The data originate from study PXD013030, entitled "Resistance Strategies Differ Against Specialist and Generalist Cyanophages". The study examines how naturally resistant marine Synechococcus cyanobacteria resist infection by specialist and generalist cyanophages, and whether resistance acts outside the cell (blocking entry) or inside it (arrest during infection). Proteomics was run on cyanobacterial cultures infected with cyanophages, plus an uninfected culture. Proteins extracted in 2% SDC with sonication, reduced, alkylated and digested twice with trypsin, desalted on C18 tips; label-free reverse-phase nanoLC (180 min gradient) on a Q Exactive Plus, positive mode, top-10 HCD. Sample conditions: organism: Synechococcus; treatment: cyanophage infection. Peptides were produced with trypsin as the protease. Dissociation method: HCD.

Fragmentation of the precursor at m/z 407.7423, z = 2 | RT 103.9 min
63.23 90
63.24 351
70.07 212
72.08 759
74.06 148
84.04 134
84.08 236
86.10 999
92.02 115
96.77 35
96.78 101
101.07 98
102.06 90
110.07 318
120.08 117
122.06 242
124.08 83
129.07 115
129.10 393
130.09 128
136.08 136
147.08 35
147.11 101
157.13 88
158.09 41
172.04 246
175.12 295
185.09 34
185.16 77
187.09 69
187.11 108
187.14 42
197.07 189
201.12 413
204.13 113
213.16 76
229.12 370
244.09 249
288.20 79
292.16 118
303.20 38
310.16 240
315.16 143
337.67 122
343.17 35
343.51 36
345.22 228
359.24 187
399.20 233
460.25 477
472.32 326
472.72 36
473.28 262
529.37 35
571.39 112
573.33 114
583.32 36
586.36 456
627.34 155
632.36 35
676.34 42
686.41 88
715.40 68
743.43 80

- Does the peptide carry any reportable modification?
  No, nothing to report.

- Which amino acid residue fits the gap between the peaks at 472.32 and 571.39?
  Between the peaks lies a gap of 99.07, matching valine (V), for which the residue mass is 99.07.

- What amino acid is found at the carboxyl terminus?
  The residue is arginine (R).

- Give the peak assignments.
  175.12 → y1 +R
288.20 → y2 +I
359.24 → y3 +A
472.32 → y4 +I
571.39 → y5 +V
686.41 → y6 +D
743.43 → y7 +G
129.07 → b2 +AG
244.09 → b3 +D
158.09 → y1-NH3
101.07 → a2
72.08 → immonium V
86.10 → immonium L/I

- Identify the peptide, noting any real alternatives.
  AGDVIAIR
Est. probability: 0.99